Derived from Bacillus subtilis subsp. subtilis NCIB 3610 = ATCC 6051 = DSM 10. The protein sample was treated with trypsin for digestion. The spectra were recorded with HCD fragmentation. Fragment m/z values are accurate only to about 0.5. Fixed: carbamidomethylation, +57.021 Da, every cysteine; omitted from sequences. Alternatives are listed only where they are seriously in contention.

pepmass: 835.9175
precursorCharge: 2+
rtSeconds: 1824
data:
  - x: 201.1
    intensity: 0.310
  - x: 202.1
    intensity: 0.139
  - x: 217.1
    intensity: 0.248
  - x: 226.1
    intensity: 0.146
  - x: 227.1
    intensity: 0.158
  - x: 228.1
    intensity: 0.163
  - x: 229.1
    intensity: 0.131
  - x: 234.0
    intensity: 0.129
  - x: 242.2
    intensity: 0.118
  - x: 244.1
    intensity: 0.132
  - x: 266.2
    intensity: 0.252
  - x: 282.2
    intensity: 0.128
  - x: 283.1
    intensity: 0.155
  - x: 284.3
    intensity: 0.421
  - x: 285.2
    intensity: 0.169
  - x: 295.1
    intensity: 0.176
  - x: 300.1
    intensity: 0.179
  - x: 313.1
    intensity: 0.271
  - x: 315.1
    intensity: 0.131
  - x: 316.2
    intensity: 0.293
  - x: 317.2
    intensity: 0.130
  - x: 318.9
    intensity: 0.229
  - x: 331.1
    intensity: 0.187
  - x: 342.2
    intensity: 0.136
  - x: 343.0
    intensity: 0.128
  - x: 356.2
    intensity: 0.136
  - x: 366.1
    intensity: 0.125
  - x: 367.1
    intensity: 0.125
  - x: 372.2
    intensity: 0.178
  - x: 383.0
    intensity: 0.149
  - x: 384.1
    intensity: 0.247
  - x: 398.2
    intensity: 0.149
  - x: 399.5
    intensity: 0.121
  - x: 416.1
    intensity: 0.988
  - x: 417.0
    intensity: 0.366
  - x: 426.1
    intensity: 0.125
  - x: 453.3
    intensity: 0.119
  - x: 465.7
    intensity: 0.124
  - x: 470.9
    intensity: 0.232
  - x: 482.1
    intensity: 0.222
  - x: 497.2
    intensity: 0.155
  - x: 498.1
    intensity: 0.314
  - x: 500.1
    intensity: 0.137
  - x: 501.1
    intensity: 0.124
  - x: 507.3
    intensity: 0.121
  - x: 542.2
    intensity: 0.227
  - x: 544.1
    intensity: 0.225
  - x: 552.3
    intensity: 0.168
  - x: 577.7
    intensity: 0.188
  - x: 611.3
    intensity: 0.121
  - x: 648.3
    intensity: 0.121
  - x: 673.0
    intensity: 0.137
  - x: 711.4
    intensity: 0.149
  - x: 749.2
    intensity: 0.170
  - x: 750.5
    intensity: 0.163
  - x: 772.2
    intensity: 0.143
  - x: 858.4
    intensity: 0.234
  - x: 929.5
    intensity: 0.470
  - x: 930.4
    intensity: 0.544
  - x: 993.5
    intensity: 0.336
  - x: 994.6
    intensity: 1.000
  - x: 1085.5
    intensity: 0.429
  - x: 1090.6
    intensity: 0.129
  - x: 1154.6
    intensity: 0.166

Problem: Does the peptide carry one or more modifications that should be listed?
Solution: Yes, this peptide has oxidation on M8.

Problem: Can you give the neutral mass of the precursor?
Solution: It is 1669.820 Da, since (m/z − 1.00728) × 2 gives that value.

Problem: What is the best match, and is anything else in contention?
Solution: SLDTTCPM[Oxidation]GPVLVHK (prob. 99%)

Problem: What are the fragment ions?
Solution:
ion	m/z
y2	284.3
y9	993.5
y9²⁺	497.2
b2	201.1
b3	316.2
b5-H2O	500.1

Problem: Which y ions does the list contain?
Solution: y2 and y9.

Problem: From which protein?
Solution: Oxaloacetate tautomerase YisK (yisK, O06724), residues 197 to 211.